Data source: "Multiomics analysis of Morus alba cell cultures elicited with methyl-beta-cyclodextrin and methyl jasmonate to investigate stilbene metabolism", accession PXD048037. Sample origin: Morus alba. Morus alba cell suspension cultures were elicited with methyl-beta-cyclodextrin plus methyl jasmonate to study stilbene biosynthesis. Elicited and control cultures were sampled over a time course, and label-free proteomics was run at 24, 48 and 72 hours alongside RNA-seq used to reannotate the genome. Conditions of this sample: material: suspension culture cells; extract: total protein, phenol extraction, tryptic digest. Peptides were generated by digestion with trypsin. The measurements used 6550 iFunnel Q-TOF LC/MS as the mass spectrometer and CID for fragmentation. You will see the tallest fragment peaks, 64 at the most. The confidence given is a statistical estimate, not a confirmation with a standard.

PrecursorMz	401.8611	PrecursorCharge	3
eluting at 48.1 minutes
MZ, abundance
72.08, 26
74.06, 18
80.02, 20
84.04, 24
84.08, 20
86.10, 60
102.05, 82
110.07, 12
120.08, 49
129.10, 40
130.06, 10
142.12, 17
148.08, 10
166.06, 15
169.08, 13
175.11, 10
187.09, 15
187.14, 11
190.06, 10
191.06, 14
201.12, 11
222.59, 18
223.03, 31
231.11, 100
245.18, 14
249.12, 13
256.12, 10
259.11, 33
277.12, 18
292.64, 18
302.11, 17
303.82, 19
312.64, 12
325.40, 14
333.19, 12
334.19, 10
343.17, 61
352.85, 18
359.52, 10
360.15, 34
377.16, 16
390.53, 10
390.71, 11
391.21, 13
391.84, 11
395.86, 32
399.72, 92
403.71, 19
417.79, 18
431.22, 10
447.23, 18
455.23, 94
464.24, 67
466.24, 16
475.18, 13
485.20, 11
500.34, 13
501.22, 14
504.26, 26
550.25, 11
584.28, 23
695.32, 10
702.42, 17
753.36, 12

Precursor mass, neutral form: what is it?
1202.561 Da, from (m/z − 1.00728) × 3.

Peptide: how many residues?
9 residues long.

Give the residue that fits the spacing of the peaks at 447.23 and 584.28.
A difference of 137.05 is observed; it matches histidine (H), residue mass 137.06.

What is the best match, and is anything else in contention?
EFELTHNWK
Reliability: 0.90

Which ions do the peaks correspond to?
y7-H2O++: 455.23
y6++: 399.72
a1: 102.05
y7++: 464.24
y5++: 343.17
imm(L/I): 86.10
imm(F): 120.08
y1-H2O: 129.10
b2-H2O: 259.11
parent-H2O+++: 395.86
imm(E-H2O): 84.04
y4: 584.28
imm(K-NH3): 84.08
y3: 447.23
b2: 277.12
a2: 249.12
y2: 333.19
imm(H): 110.07
y6-H2O++: 390.71

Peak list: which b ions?
b2.

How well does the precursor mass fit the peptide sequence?
The calculated m/z is 401.8646, so the error is -8.8 ppm.